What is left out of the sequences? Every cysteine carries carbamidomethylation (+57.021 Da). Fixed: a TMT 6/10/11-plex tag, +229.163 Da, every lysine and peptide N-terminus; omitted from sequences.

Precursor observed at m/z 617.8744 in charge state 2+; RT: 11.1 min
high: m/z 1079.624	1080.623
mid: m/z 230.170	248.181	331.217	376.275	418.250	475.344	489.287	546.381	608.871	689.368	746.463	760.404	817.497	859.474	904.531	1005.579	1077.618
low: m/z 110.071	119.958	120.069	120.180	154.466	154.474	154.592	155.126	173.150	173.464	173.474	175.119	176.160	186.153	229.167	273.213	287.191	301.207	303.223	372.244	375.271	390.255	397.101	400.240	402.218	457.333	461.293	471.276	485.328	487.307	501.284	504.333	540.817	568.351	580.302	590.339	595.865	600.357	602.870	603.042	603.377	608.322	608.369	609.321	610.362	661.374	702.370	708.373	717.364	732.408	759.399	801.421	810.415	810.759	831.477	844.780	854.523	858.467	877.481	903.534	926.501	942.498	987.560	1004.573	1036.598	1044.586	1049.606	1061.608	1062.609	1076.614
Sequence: TSAEAAVK - 0.99
Modified residues: only the fixed ones | Chemical formula: C48[13C]8H97N11[15N]2O17 | Error: +0.6 ppm | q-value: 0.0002 | Protein's organism: Chaetomium thermophilum | Precursor neutral mass: 1233.734 Da | Order not fixed by the main ion series: E4-A5
Explained peaks: 230.17 -> intact tag; 303.22 -> a1; 331.22 -> b1; 376.28 -> y1; 390.26 -> a2; 400.24 -> b2-H2O; 418.25 -> b2; 457.33 -> y2-H2O; 461.29 -> a3; 471.28 -> b3-H2O; 475.34 -> y2; 489.29 -> b3; 546.38 -> y3; 608.87 -> precursor-H2O^2+; 661.37 -> a5; 689.37 -> b5; 732.41 -> a6; 746.46 -> y5; 760.40 -> b6; 817.50 -> y6; 831.48 -> a7; 859.47 -> b7; 904.53 -> y7

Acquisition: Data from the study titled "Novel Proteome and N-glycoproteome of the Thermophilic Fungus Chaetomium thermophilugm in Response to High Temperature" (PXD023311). Biological source: Thermochaetoides thermophila. The sample: strain: CGMCC 3.17990; material: mycelium; medium: CCM medium; time: 3 days growth; temperature: 30, 50 and 55 °C mixed in one TMT set; fraction: 15. Protease for the digest: trypsin. Measured on Q Exactive Plus (HCD).